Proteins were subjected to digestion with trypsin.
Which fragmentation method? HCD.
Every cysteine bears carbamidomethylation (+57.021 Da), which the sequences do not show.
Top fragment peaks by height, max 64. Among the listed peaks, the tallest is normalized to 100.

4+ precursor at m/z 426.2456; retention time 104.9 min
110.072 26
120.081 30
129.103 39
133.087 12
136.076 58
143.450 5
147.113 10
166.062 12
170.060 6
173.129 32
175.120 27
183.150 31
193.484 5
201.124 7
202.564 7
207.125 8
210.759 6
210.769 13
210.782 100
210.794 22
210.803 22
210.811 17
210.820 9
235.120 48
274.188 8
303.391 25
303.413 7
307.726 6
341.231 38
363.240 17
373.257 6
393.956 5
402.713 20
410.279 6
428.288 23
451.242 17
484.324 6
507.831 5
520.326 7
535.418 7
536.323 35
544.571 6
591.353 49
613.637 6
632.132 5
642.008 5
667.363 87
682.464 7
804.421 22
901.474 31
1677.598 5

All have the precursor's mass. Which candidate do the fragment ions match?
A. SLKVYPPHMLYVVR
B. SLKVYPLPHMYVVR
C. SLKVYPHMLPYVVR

Answer: B

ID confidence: secure, 99%
Fragment annotation:
m/z 110.07: imm. H
m/z 136.08: imm. Y
m/z 173.13: a2
m/z 175.12: y1
m/z 201.12: b2
m/z 207.13: internal PH-CO
m/z 235.12: internal PH
m/z 274.19: y2
m/z 373.26: y3
m/z 402.71: y6++
m/z 410.28: b4-H2O
m/z 428.29: b4
m/z 451.24: y7++
m/z 536.32: y4
m/z 591.35: b5
m/z 667.36: y5
m/z 804.42: y6
m/z 901.47: y7